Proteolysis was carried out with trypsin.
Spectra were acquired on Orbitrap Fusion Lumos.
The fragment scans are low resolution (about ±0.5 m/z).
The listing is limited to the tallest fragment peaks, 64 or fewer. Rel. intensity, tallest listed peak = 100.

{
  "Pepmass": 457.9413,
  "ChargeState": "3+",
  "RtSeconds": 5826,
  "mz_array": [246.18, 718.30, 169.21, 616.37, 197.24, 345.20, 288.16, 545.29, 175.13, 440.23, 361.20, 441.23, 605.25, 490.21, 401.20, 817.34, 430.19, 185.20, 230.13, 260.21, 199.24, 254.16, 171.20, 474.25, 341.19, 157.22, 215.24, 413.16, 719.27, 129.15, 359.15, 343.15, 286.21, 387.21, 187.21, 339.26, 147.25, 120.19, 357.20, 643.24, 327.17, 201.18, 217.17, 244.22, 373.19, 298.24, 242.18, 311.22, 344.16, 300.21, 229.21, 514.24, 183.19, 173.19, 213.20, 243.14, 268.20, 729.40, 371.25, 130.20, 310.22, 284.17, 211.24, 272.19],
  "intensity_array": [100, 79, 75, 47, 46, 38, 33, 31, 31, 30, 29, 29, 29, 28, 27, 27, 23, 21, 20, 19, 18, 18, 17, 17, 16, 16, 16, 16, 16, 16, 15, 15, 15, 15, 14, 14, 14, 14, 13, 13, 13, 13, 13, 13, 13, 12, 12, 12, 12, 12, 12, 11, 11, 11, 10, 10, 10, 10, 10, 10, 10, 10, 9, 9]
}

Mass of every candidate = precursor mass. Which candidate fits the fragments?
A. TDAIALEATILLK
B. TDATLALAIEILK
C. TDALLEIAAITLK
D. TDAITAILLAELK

Option C.

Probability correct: 0.99
Matched peaks:
242.18 y2-H2O
260.21 y2
288.16 b3
361.20 y3
373.19 a4
401.20 b4
430.19 y8^2+
474.25 y4
514.24 b5
545.29 y5
616.37 y6
643.24 b6
729.40 y7